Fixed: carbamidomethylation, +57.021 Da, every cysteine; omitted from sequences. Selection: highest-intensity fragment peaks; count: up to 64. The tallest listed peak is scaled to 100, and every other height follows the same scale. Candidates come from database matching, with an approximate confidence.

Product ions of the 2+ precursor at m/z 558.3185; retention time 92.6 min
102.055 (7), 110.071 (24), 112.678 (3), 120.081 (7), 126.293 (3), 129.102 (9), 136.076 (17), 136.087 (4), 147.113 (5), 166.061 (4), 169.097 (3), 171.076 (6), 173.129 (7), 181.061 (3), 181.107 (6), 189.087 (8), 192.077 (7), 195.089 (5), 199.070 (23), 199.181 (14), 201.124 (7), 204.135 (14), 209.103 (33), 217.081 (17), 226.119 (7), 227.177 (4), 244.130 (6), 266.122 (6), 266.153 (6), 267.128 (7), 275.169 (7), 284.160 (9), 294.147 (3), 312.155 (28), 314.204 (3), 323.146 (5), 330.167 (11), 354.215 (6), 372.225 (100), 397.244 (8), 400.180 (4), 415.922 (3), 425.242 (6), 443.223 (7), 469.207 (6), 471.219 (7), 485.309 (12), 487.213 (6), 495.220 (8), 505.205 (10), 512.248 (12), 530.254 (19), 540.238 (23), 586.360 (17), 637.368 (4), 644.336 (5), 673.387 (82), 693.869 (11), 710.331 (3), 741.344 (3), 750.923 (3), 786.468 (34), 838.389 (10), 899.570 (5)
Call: ESLLSTLPAGK (high, 99%)
PTMs: none
Formula: C49H86N12O17
Precursor error: -0.8 ppm
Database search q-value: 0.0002
Protein's organism: Saccharomyces cerevisiae
Measured neutral mass: 1114.622 Da
Order not fixed by the main ion series: E1-S2
Peaks accounted for: 147.11 -> y1 +K, 204.14 -> y2 +G, 275.17 -> y3 +A, 372.23 -> y4 +P, 485.31 -> y5 +L, 586.36 -> y6 +T, 673.39 -> y7 +S, 786.47 -> y8 +L, 899.57 -> y9 +L, 217.08 -> b2 +ES, 330.17 -> b3 +L, 129.10 -> y1-H2O, 354.22 -> y4-H2O, 199.07 -> b2-H2O, 312.16 -> b3-H2O, 425.24 -> b4-H2O, 102.06 -> a1, 189.09 -> a2, 169.10 -> internal PA, 173.13 -> internal SL-CO, 199.18 -> internal LL-CO, 201.12 -> internal SL, 226.12 -> internal PAG, 227.18 -> internal LL

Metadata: The sample originates from Saccharomyces cerevisiae. The sample: material: mitochondria. Digested with trypsin. Instrument used: Orbitrap Exploris 480.